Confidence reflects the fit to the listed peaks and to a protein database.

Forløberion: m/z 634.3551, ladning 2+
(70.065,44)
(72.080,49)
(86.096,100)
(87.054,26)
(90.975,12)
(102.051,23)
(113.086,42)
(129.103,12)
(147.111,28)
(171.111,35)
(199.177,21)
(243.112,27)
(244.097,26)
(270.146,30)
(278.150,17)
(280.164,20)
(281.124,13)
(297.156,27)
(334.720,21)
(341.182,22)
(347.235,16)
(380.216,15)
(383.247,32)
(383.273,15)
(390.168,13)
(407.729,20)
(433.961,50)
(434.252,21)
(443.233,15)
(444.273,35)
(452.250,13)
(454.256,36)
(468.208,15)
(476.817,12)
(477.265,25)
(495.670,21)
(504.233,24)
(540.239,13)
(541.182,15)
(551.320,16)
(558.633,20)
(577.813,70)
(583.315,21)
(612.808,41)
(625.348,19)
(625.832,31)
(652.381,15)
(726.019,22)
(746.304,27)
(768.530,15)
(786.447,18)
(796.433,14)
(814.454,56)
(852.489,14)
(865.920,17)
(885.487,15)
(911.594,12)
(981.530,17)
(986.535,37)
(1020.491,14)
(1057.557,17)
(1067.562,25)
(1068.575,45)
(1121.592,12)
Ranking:
1. IPATAPC(+57.02)IPSIK (99%)
Modified residues: carbamidomethylation on C7
Molecular formula: C57H98N14O16S
Monoisotopic mass: 1266.7006 Da
Share of listed intensity explained: 37%
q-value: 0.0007
Measured neutral mass: 1266.696 Da
Fragment ions: 70.065 (immonium P) | 86.096 (immonium L/I) | 129.103 (y1-H2O) | 147.111 (y1) | 270.146 (internal-PAT) | 341.182 (internal-PATA) | 347.235 (y3) | 407.729 (y7^2) | 444.273 (y4) | 551.320 (b6) | 577.813 (y11^2) | 625.348 (prec-H2O^2) | 625.832 (prec-NH3^2) | 796.433 (y7-H2O) | 814.454 (y7) | 885.487 (y8) | 986.535 (y9) | 1057.557 (y10) | 1121.592 (b11)

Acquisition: The sample was obtained from Morus alba. Recorded for this sample: material: suspension culture cells; extract: total protein, phenol extraction, tryptic digest; time: 48 h. Digestion was done with trypsin. The instrument in this experiment was 6550 iFunnel Q-TOF LC/MS; ions were fragmented by CID.